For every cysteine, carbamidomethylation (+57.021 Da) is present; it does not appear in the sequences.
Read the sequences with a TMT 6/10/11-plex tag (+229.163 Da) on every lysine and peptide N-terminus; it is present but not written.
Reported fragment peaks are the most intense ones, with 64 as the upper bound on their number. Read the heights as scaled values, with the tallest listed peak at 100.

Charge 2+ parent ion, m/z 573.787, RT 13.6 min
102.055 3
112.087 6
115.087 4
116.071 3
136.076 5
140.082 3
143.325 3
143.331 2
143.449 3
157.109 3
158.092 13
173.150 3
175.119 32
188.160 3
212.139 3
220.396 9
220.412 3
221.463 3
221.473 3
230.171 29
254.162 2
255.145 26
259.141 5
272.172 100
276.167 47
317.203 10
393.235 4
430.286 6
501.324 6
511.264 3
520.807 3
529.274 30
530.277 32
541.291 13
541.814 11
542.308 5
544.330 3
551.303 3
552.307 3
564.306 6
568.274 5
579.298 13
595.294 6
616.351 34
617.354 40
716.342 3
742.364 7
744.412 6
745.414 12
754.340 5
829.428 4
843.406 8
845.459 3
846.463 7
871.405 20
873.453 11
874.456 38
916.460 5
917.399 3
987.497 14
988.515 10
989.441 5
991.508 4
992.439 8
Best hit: YGEYETR
Confidence in the match: 99%
Elemental formula: C48[13C]4H76N11[15N]O17; Bond coverage: 5 of 6; Precursor neutral mass: 1145.559 Da; Order not fixed by the main ion series: G2-E3
Peak assignments: y1 (175.119), y2 (276.167), y4 (568.274), y6 (754.340), b1 (393.235), b3 (579.298), b4 (742.364), b5 (871.405), y1-18 (157.109), y1-17 (158.092), y2-17 (259.141), a3 (551.303), a5 (843.406), Imm-E (102.055), Imm-R-17 (112.087), Imm-Y (136.076), intact tag (230.171)

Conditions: Organism(s): Oceanidesulfovibrio marinus. The protease used was trypsin. Mass spectrometer Q Exactive Plus, fragmentation HCD.